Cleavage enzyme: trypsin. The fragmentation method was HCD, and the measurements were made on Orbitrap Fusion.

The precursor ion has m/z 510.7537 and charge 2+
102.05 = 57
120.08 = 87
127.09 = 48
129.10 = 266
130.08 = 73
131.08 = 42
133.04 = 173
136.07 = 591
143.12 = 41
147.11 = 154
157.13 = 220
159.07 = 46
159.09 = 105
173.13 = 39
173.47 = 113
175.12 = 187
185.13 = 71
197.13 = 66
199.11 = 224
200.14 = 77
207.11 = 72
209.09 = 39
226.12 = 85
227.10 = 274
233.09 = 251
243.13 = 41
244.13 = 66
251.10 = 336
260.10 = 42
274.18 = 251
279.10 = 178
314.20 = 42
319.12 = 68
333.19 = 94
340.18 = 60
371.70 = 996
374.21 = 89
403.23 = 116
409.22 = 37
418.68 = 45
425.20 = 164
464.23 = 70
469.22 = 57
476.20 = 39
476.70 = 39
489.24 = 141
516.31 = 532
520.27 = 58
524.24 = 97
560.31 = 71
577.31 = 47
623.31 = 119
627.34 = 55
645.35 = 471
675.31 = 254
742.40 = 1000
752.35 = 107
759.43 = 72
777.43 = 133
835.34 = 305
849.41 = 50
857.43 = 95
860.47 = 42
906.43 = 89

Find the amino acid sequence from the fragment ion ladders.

Precursor: m/z 510.7537; charge: 2+; neutral mass: 1019.493 Da.

The y ladder begins at 19.018 (water plus a proton) and is read from the C-terminus:
y1 175.12: +156.10 = R
y2 274.18: +99.06 = V
y3 403.23: +129.05 = E
y4 516.31: +113.08 = L/I
y5 645.35: +129.04 = E
y6 742.40: +97.05 = P
y7 857.43: +115.03 = D
The gap from the last y ion to the whole peptide (MH+) is 163.07, which corresponds to Y

Result: YDPELEVR, 1019.492 Da (calculated). The masses do not tell L from I, so that choice is not read from the ladders.

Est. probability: 0.99
Annotated peaks: 102.05 immonium E, 136.07 immonium Y, 175.12 y1, 199.11 int(PE-28), 209.09 int(PE-18), 227.10 int(PE), 243.13 int(EL), 251.10 a2, 274.18 y2, 279.10 b2, 340.18 int(PEL), 371.70 y6^2+, 403.23 y3, 469.22 int(PELE), 516.31 y4, 627.34 y5-18, 645.35 y5, 742.40 y6, 857.43 y7
Another precursor seems to contribute: LGPEVDAYR (2+, m/z 510.26): 409.22 y3, 524.24 y4, 623.31 y5, 752.35 y6, 849.41 y7, 906.43 y8